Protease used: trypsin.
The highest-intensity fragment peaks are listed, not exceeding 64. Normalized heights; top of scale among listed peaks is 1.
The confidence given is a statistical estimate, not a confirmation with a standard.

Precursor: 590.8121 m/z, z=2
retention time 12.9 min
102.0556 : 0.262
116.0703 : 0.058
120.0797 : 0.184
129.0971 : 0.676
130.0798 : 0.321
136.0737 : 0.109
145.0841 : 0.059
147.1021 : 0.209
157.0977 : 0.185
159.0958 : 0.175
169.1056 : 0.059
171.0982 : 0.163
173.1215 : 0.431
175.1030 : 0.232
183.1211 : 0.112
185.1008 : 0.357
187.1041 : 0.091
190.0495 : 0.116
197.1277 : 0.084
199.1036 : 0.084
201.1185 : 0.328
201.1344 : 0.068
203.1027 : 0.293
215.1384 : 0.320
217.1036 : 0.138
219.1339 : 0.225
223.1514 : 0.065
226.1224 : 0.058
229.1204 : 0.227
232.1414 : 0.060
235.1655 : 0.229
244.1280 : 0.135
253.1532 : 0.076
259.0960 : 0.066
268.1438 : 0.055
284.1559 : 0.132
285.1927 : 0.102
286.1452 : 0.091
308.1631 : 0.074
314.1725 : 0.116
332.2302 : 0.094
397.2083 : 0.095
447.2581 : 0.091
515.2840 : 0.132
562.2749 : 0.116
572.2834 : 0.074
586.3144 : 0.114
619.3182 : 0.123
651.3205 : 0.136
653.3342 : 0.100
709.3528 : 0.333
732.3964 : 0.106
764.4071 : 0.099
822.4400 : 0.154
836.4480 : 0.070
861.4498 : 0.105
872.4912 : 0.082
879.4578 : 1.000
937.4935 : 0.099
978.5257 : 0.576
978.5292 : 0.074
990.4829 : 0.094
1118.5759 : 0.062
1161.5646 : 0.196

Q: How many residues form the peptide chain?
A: A total of 11 residues.

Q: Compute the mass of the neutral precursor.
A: 1179.610 Da = 2 × (m/z − 1.00728).

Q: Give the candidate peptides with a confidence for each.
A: TTVGLFDDGKK
Certainty: very strong, 99%

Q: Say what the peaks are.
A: {"y3": 332.23, "y4": 447.26, "y6": 709.35, "y7": 822.44, "y8": 879.46, "y9": 978.53, "b2": 203.10, "y8-H2O": 861.45, "immonium F": 120.08}

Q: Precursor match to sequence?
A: The error is -3.3 ppm, given a calculated m/z of 590.8141.

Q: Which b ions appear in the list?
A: b2.